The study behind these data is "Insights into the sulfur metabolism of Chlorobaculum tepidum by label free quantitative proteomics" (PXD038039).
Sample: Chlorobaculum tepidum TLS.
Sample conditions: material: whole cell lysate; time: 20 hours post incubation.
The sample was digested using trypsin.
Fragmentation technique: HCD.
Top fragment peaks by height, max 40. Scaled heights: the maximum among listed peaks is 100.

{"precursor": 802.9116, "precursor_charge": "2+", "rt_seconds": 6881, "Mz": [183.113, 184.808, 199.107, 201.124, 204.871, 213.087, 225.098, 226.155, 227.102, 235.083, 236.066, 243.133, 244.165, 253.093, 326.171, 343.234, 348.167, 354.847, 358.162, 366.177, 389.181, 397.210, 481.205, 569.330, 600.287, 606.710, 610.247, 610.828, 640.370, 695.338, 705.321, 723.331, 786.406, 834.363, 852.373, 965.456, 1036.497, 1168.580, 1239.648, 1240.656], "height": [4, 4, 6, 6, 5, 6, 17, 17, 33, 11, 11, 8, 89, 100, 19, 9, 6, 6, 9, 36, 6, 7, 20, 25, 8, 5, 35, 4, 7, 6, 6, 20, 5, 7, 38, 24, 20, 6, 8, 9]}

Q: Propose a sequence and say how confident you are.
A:
* DHLDEIELAPEVPK, 99%

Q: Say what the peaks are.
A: internal PE-CO 199.11; a2 225.10; y2-H2O 226.16; internal PE 227.10; b2-H2O 235.08; internal EI 243.13; y2 244.17; b2 253.09; internal PEV 326.17; y3 343.23; b3-H2O 348.17; internal LDE 358.16; b3 366.18; internal APEV 397.21; b4 481.21; y5 569.33; b5 610.25; y6 640.37; a6 695.34; b6-H2O 705.32; b6 723.33; b7-H2O 834.36; b7 852.37; b8 965.46; b9 1036.50; y11 1239.65; y11 isotope 1240.66